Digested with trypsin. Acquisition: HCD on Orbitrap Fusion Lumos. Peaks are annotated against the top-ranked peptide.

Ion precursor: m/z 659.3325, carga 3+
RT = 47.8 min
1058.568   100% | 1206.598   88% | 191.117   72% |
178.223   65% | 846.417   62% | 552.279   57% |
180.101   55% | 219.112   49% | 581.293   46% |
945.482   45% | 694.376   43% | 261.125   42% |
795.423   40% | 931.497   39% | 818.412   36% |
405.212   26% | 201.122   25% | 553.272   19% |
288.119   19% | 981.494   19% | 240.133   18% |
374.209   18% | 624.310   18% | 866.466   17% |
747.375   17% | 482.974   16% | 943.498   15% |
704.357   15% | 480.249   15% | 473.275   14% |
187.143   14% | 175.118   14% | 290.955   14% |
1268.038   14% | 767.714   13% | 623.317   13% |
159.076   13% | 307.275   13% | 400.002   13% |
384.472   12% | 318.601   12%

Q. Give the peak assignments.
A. 1206.598 -> y12, 191.117 -> a2, 552.279 -> internal FEKF, 219.112 -> b2, 581.293 -> y5, 694.376 -> y6, 261.125 -> y2-NH3, 795.423 -> y7, 405.212 -> internal FEK, 288.119 -> internal DAT, 981.494 -> y9, 866.466 -> y8, 480.249 -> y4, 623.317 -> b5

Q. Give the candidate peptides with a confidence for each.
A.
1. FAFEKFPGADATLTTTMK, secure, 99%
Likely also present: LM[+15.9949]LVDVDADALK (2+), giving 374.209 -> b3, 473.275 -> b4, 846.417 -> y8, 945.482 -> y9, 1058.568 -> y10